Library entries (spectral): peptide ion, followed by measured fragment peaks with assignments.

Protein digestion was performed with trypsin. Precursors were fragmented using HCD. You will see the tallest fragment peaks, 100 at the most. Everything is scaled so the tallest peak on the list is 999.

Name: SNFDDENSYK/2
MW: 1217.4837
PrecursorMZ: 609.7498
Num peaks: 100
85.040 22
86.097 148
87.056 82 Imm-N
88.040 57 Imm-D
101.071 43
102.056 23 Imm-E
104.108 71
105.066 35
110.072 57
113.047 20
115.051 247
117.102 40
120.081 503 Imm-F
120.090 22
129.066 20
129.102 220 y1-18
130.086 129 y1-17
133.043 34
136.076 130 Imm-Y
147.113 282 y1
157.061 401
167.045 92
173.128 22
174.087 158 a2
175.120 36
184.073 95 b2-18
185.056 298 b2-17
202.063 25
202.082 999 b2
207.112 94
211.107 21
216.099 25 internal EN-28
217.097 40
223.107 21
228.134 61
231.061 20 internal DD
234.124 76 internal NF-28
235.107 113 internal FD-28
239.095 25
244.093 26 internal EN
245.076 30 internal DE
259.104 27
262.119 22 internal NF
262.140 79
263.103 24 internal FD
286.119 22
295.184 32
299.063 22
304.129 286
310.177 164 y2
328.116 22
332.125 85 b3-17
349.151 54 b3
355.070 63
359.118 29 internal DEN
359.156 25
360.110 22
373.206 31
375.168 38
375.224 28
376.182 89
378.130 41 internal FDD
397.208 189 y3
401.145 30
428.140 47
444.246 33
446.153 40 internal DENS
447.150 56 b4-17
460.291 23
464.176 32 b4
494.223 40 y4-17
511.251 143 y4
543.167 27
544.164 32
561.183 35
588.349 62
622.285 56 y5-18
623.274 34 y5-17
640.294 163 y5
687.415 43
732.392 23
737.307 27 y6-18
738.294 25 y6-17
743.334 26
755.320 331 y6
802.439 53
809.338 40
852.335 46 y7-18
853.327 36 y7-17
854.314 27
870.348 392 y7
872.342 28
909.525 32
918.468 25
989.509 31
1000.389 28 y8-17
1017.415 365 y8
1019.483 68
1114.425 25 y9-17
1115.431 26 y9-17 iso1
Reliability: 99%

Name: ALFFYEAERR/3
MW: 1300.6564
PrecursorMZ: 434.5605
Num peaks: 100
91.055 21
98.985 38
101.072 24
102.056 43 Imm-E
103.055 31
104.053 90
110.072 77
112.087 70 Imm-R-17
115.087 50
116.071 19
120.081 999 Imm-F
129.103 92
130.065 23
130.087 66
136.076 242 Imm-Y
143.118 35
147.113 99
157.134 556 a2
158.093 26 y1-17
159.091 43
166.114 40 y2^2+
169.133 14
171.076 17
171.113 23
171.149 14
173.093 12
173.129 17
175.119 238 y1
183.113 15
183.149 21
185.129 111 b2
185.165 35
187.145 20
197.129 21
199.144 22
201.124 28
204.134 15
211.145 14
217.081 21
226.119 59
226.154 14
233.165 87 internal LF-28
244.166 57
246.156 16
260.198 17
261.159 14 internal LF
265.120 20 internal YE-28
266.153 64 y4^2+
267.150 206 internal FF-28
271.185 19
274.121 14
274.188 29
283.145 77 internal FY-28
286.147 15
293.112 28 internal YE
295.144 81 internal FF
302.116 14
311.138 33 internal FY
314.193 12 y2-17
325.187 14
330.673 14 y5^2+
331.226 65
341.218 25
364.150 16 internal YEA
371.231 15
373.257 14
375.199 31
412.208 156 y6^2+
425.756 13
444.283 24
460.289 18
471.268 17
485.741 309 y7^2+
488.286 19
499.227 20
501.138 14
504.241 13
514.273 36 y4-17
517.310 27
520.309 15
529.135 15
531.300 31 y4
557.339 24
559.276 539 y8^2+
559.690 16
600.307 27
609.311 22
615.816 33 y9^2+
630.361 20
643.316 76 y5-17
660.342 24 y5
667.305 27
763.373 33
781.386 13
806.378 96 y6-17
814.369 18
823.408 42 y6
953.452 30
954.431 12
961.435 29
Reliability: 99%

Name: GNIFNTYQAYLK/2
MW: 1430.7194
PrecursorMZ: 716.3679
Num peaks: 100
101.071 220 Imm-Q
102.056 145
104.053 98
110.072 386
120.081 816 Imm-F
127.050 166
129.103 321 y1-18
130.086 256 y1-17
133.043 69
136.076 477 Imm-Y
143.118 71
147.113 410 y1
155.045 148 b2-17
156.077 57
157.134 115
159.091 90
171.113 128
172.072 999 b2
173.128 137
175.119 224
181.097 111
183.113 158
185.092 69
185.128 140
185.165 372
199.072 71
199.107 82
199.180 115
200.139 56
201.124 409
213.086 59
213.161 215
215.140 181
216.097 94
217.082 70
229.118 449
232.075 110
233.164 159
235.109 157
240.134 156
244.093 87
247.110 147
257.161 224 a3
260.197 161 y2
261.158 63
262.119 105
263.103 129
268.128 63 b3-17
278.153 117
285.156 301 b3
292.129 60
300.156 136
306.160 63
320.123 179
327.166 56
339.203 59
342.203 400
345.157 74 internal FNT-18
361.149 55
363.167 120 internal FNT
387.202 78
389.186 59
413.239 124
423.260 115 y3
441.270 55
494.298 170 y4
561.228 54
579.279 85
605.329 62 y5-17
612.379 131
615.298 66
622.354 64 y5
634.334 57
635.319 64
652.356 72
671.843 69
672.343 81
672.844 108
785.413 119 y6
793.365 111
878.475 55
886.471 175 y7
908.409 311
909.396 59
916.493 57
945.524 65
959.559 54
975.473 65
983.480 66 y8-17
984.470 77
989.476 113
1000.511 230 y8
1002.505 95
1021.479 208
1088.555 63
1092.523 177
1147.585 207 y9
1148.576 212
1342.667 78
1344.671 66
Reliability: 99%

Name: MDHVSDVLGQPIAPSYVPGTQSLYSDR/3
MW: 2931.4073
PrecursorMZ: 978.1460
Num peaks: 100
211.144 93 internal PI
238.118 35 internal APS-18
244.166 28
256.129 31 internal APS
282.181 96 internal PIA
299.172 17 internal LGQ
320.161 23
326.172 31
330.144 106 internal PSY-18
348.155 147 internal PSY
377.177 24 y3
384.134 86 b3
384.182 22
391.195 19
401.179 16
414.213 45
419.232 84
441.197 32
443.233 18
447.224 74 internal PSYV
455.206 24 a4
467.258 15
483.202 57 b4
490.269 28
518.259 29
540.242 57 y4
541.750 56 b10^2+
544.271 17
552.220 15 b5-18
553.268 41 y10-18^2+
562.272 153 y10^2+
570.236 33 b5
590.274 38 b11^2+
591.289 14
609.306 56
646.818 23 b12^2+
653.326 25 y5
682.337 19 b13^2+
685.258 103 b6
700.381 19
728.394 23
739.341 21
740.353 52 y6
741.365 24
756.333 62 a7
757.345 26
766.325 28 b7-18
776.378 18 y14-18^2+
783.361 14
784.330 205 b7
785.886 25
786.364 17
809.427 17
836.425 17
851.406 19
868.419 31 y7
879.406 21 b8-18
881.411 18
897.412 186 b8
914.438 16
925.974 16 y17^2+
926.988 16
949.438 32
950.422 22
953.453 16
954.438 75 b9
965.543 16
969.454 35 y8
971.458 66
999.491 36
1026.486 90 y9
1028.484 21
1029.532 18
1054.503 30 a10
1055.488 18
1064.477 25 b10-18
1065.500 22
1082.492 405 b10
1084.484 90
1099.502 19
1105.531 27 y10-18
1106.515 46 y10-17
1123.538 999 y10
1123.792 29
1222.606 83 y11
1264.622 21
1292.627 62 b12
1359.659 20
1363.666 122 b13
1385.668 47 y12
1472.696 48 y13
1513.672 24
1514.683 31
1515.672 31
1552.728 32 y14-17
1569.755 395 y14
1640.800 96 y15
1642.812 40
1809.875 30 b17
1851.915 23
Reliability: 99%

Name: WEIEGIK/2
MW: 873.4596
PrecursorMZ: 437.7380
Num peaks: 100
69.071 40
70.066 233
72.082 100
74.061 19
84.045 33 Imm-E-18
84.082 109 Imm-K-17
86.097 999 Imm-L/I
87.056 25
88.040 19
102.056 40 Imm-E
104.053 20
110.072 33
120.081 130
129.103 112 y1-18
130.065 72
130.087 83 y1-17
132.081 133
136.076 28
142.123 32
143.118 32
147.113 167 y1
155.082 13
158.092 16
159.092 327 Imm-W
160.076 22
169.134 12
170.060 440
171.113 25
173.128 12
175.119 82
183.113 15
183.149 12
186.124 27
187.071 20
187.087 14
187.144 55
197.129 20
198.127 13
199.181 88
200.140 22
201.124 16
214.118 15
215.139 49
216.102 70
225.102 17
225.123 19
226.119 23
227.176 64
228.135 19
232.141 16
243.134 33
253.096 16
254.149 13
257.161 80
260.197 51 y2
271.108 40
274.663 12
279.156 17
288.135 44 a2
299.103 49
299.173 20
300.155 48 internal IEG
301.129 24
316.128 30 b2
317.219 83 y3
353.219 14
359.240 12
375.235 23
381.213 13
384.194 13
385.245 13
400.197 23
402.177 23
411.187 16
416.262 57
420.217 12
428.252 41 y4-18
429.227 51 prec-17^2+
446.261 52 y4
473.309 15
484.314 26
496.285 14
501.247 17
513.238 11
513.315 128
548.321 54
557.306 26
559.346 86 y5
584.354 14
593.342 12
596.303 27
598.247 11
614.313 18
647.387 18
649.318 15
659.389 33
670.378 52 y6-18
688.388 113 y6
760.439 43
762.404 19
Reliability: 99%